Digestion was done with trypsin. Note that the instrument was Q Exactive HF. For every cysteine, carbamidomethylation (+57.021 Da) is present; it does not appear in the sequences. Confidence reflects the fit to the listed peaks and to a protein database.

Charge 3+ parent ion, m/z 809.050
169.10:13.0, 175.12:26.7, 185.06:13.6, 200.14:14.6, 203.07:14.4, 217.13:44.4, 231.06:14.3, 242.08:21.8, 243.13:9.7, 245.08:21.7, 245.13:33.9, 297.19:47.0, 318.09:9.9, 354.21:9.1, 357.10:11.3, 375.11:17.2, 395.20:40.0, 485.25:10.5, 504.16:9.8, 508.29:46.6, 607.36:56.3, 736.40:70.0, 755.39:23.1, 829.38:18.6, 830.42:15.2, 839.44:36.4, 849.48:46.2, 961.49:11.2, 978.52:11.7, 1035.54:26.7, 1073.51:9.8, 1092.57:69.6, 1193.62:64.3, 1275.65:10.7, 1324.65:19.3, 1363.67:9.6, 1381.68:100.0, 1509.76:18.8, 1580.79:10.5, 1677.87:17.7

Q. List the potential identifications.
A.
* GSDKDPFPAEGMTGGEIEVLGYR: 98%

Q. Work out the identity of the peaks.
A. y(13) at 1381.68, y(6) at 736.40, y(10) at 1092.57, y(11) at 1193.62, y(5) at 607.36, y(4) at 508.29, y(7) at 849.48, internal-PF-CO at 217.13, y(3) at 395.20, internal-PF at 245.13, y(9) at 1035.54, y(1) at 175.12, b(3)-H2O at 242.08, y(12) at 1324.65, internal-SD at 203.07, internal-SD-H2O at 185.06, internal-PA at 169.10, y(8) at 978.52, y(8)-NH3 at 961.49, internal-EI at 243.13, y(13)-H2O at 1363.67

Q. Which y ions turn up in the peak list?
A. y1, y3, y4, y5, y6, y7, y8, y9, y10, y11, y12 and y13.

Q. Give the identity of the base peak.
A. The signal at m/z 1381.68 is annotated y(13): the last 13 residues (GMTGGEIEVLGYR), charge 1+.

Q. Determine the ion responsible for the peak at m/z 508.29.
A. The ion observed at m/z 508.29 is y(4). It represents the last 4 residues (LGYR), charge 1+.

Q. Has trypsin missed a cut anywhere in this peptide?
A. The count is 1, after K4.